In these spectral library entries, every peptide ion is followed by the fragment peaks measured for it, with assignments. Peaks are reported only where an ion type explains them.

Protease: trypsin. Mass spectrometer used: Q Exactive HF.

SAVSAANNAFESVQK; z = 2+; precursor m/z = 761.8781
101.071	10	imm Q
120.081	11	imm F
129.102	35	y1-H2O
130.087	10	y1-NH3
131.082	36	a2
147.113	14	y1
159.077	93	b2
187.108	37	internal-VS
228.135	14	internal-VQ
230.113	12	internal-SAA
240.135	37	b3-H2O
257.161	11	y2-H2O
258.145	88	b3
275.172	25	y2
327.166	12	b4-H2O
329.182	10	internal-AVSA
345.176	24	b4
374.241	13	y3
398.202	22	b5-H2O
416.215	10	b5
461.272	73	y4
590.313	44	y5
737.382	49	y6
808.417	44	y7
922.461	34	y8
1036.504	100	y9
1107.545	83	y10
1178.582	55	y11
1248.576	10	b13
1265.611	83	y12
Conf.: 99%

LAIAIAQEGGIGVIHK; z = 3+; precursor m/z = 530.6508
101.071	8	imm Q
102.055	7	imm E
110.071	22	imm H
129.102	38	y1-H2O
130.086	9	y1-NH3
147.113	26	y1
157.133	100	a2
185.128	77	b2
256.165	20	internal-AIA
284.171	27	y2
298.212	21	b3
369.250	16	b4
397.254	6	y3
510.286	9	y10-H2O(2+)
510.780	6	y10-NH3(2+)
553.346	22	y5
554.809	5	y11(2+)
611.343	8	y12(2+)
780.468	27	y8
891.499	8	y9-H2O
909.512	16	y9
1020.538	7	y10-NH3
1108.612	17	y11
Conf.: 99%